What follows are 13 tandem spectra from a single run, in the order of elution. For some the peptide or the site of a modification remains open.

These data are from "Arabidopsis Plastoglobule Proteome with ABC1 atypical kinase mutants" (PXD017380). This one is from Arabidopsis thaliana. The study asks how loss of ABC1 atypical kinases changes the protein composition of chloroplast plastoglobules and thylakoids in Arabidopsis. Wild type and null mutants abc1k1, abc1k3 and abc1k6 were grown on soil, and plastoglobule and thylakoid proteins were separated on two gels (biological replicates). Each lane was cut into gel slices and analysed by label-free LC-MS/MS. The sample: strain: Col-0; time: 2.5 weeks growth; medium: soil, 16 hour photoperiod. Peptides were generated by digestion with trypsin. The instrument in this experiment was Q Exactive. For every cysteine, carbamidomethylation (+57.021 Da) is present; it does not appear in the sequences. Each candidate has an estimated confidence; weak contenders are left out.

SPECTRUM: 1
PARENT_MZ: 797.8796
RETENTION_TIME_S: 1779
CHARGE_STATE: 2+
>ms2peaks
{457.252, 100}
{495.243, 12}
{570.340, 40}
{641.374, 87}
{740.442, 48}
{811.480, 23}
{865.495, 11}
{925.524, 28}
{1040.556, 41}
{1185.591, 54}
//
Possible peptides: {"EEYGQTVM[Oxidation]AIFYK": "fairly confident, 90%"}
Annotated peaks: 457.252 [y3]; 570.340 [y4]; 641.374 [y5]

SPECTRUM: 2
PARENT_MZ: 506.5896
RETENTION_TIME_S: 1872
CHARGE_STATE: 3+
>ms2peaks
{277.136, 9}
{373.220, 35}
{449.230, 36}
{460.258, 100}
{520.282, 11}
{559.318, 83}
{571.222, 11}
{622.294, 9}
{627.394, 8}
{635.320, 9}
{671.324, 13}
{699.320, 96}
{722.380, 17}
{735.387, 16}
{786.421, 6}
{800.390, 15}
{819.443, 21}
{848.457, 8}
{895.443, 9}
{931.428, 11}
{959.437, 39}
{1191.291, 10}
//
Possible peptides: {"KFM[Oxidation]EFPYVSPTR": "fairly confident, 90%"}
Annotated peaks: 373.220 [y3]; 460.258 [y4]; 559.318 [y5]; 722.380 [y6]; 819.443 [y7]; 699.320 [b5]; 959.437 [b7]; 635.320 [b5-CH4SO]; 895.443 [b7-CH4SO]; 671.324 [a5]; 571.222 [int(FM[Oxidation]EF)]

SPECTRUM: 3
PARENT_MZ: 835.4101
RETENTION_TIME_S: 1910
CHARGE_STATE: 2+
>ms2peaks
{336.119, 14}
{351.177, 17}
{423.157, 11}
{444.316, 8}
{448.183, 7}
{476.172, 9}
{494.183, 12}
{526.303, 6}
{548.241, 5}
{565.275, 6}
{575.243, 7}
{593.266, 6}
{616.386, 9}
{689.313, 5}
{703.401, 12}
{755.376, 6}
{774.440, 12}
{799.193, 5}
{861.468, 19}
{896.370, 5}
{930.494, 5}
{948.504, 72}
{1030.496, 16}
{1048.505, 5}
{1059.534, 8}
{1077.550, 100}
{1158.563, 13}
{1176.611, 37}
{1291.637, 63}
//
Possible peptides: {"ASGYDVESSASGDAILK": "fairly confident, 90%"}
Annotated peaks: 444.316 [y4]; 703.401 [y7]; 774.440 [y8]; 861.468 [y9]; 948.504 [y10]; 1077.550 [y11]; 1176.611 [y12]; 1291.637 [y13]; 494.183 [b5]; 593.266 [b6]; 896.370 [b9]; 930.494 [y10-H2O]; 1059.534 [y11-H2O]; 476.172 [b5-H2O]; 575.243 [b6-H2O]; 336.119 [int(GYD)]

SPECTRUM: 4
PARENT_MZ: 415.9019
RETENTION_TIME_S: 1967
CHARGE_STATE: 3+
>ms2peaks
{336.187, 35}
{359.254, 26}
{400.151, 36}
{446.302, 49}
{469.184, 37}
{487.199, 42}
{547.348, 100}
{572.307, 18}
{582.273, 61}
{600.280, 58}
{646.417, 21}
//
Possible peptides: {"FDHSLVTSVLK": "fairly confident, 90%"}
Annotated peaks: 446.302 [y4]; 547.348 [y5]; 646.417 [y6]; 487.199 [b4]; 600.280 [b5]; 469.184 [b4-H2O]; 582.273 [b5-H2O]

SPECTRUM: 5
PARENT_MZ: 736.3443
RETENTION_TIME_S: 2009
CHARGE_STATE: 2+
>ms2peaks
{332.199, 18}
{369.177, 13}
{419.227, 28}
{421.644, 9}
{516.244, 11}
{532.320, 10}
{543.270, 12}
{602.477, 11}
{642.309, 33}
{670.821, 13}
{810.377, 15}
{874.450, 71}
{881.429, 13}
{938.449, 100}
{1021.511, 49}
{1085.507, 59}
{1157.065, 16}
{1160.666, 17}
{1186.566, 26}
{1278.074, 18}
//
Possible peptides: {"MGPTFGAM[Oxidation]MISGQK": "tentative, 50%", "MGPTFGAMM[Oxidation]ISGQK": "tentative, 50%"}
The fragments leave the site open.
Annotated peaks (first sequence): 332.199 [y3]; 419.227 [y4]; 810.377 [y7]; 881.429 [y8]; 938.449 [y9]; 1085.507 [y10]; 543.270 [y10^2]; 1186.566 [y11]; 642.309 [y12^2]; 670.821 [y13^2]; 874.450 [y9-CH4SO]; 1021.511 [y10-CH4SO]

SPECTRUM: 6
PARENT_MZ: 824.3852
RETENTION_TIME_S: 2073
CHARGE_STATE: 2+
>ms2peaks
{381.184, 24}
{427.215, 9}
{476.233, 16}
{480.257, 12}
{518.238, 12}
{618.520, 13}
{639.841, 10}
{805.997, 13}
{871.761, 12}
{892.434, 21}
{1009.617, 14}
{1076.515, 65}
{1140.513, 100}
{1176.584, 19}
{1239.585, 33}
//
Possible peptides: {"GFGFVTM[Oxidation]STVEEAEK": "fairly confident, 90%"}
Annotated peaks: 476.233 [y4]; 892.434 [y8]; 1140.513 [y10]; 1239.585 [y11]; 1076.515 [y10-CH4SO]

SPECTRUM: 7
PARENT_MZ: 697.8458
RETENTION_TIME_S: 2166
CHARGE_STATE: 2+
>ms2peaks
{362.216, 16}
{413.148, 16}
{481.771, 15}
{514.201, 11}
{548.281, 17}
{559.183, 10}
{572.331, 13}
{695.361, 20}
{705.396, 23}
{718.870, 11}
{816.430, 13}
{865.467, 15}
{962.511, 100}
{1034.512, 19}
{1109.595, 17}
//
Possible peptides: {"GVEM[Oxidation]PGLFWGASK": "fairly confident, 90%"}
Annotated peaks: 548.281 [y5]; 695.361 [y6]; 865.467 [y8]; 962.511 [y9]

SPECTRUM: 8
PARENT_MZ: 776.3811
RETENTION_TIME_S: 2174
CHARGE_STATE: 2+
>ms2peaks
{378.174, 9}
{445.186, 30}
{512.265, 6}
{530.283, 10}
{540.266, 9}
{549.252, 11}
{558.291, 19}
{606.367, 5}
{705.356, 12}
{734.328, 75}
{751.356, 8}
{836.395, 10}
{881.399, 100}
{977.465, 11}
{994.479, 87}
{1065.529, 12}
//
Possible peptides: {"LDTDILFGQNAGCK": "fairly confident, 90%"}
Annotated peaks: 549.252 [y5]; 734.328 [y7]; 881.399 [y8]; 994.479 [y9]; 445.186 [b4]; 977.465 [y9-NH3]; 540.266 [b5-H2O]

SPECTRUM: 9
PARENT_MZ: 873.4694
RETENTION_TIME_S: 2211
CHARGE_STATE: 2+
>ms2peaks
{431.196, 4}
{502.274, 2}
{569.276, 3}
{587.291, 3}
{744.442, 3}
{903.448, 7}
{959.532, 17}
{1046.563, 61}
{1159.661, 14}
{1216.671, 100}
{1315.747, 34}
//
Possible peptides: {"EGLMVGISSGANTVAAIR": "fairly confident, 90%"}
Annotated peaks: 744.442 [y7]; 959.532 [y10]; 1046.563 [y11]; 1159.661 [y12]; 1216.671 [y13]; 1315.747 [y14]; 431.196 [b4]; 587.291 [b6]; 569.276 [b6-H2O]

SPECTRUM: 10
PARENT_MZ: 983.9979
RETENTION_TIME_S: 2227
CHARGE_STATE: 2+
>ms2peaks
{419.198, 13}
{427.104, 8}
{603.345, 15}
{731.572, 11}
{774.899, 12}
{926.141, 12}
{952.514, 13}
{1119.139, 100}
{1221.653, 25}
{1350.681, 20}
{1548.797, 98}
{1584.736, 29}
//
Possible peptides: {"LTGM[Oxidation]PTETFEQISQAVAK": "tentative, 60%"}
Annotated peaks: 603.345 [y6]; 1221.653 [y11]; 1350.681 [y12]; 1548.797 [y14]; 774.899 [y14^2]; 419.198 [b4]

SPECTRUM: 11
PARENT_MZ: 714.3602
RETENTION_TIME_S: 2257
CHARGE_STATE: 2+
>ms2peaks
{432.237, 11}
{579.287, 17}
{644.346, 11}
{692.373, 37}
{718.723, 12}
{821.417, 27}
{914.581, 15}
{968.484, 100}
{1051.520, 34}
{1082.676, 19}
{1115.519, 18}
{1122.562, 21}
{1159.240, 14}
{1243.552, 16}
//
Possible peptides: {"IGAAM[Oxidation]FELFQER": "fairly confident, 90%"}
Annotated peaks: 579.287 [y4]; 692.373 [y5]; 821.417 [y6]; 968.484 [y7]; 1115.519 [y8]; 1051.520 [y8-CH4SO]; 1122.562 [y9-CH4SO]

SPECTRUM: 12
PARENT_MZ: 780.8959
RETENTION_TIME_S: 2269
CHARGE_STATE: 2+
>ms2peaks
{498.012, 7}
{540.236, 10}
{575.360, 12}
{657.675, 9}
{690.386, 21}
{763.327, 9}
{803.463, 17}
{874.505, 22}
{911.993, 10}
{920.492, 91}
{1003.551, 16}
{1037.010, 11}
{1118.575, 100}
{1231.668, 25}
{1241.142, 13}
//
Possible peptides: {"EAEIDEALDISSIR": "confident, 99%"}
Annotated peaks: 575.360 [y5]; 690.386 [y6]; 803.463 [y7]; 874.505 [y8]; 1003.551 [y9]; 1118.575 [y10]; 1231.668 [y11]; 540.236 [b5-H2O]

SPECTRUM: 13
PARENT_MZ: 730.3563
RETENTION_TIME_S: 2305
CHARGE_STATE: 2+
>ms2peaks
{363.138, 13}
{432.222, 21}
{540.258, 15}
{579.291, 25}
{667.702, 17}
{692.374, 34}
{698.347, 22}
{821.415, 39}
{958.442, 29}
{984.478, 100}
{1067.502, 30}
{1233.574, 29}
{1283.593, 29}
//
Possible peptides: {"IGSAM[Oxidation]YELFQER": "fairly confident, 90%"}
Source protein: Succinate--CoA ligase [ADP-forming] subunit alpha-1, mitochondrial (At5g08300, P68209)
Protein positions: 331-342
Annotated peaks: 432.222 [y3]; 579.291 [y4]; 692.374 [y5]; 821.415 [y6]; 984.478 [y7]; 698.347 [parent-CH4SO^2]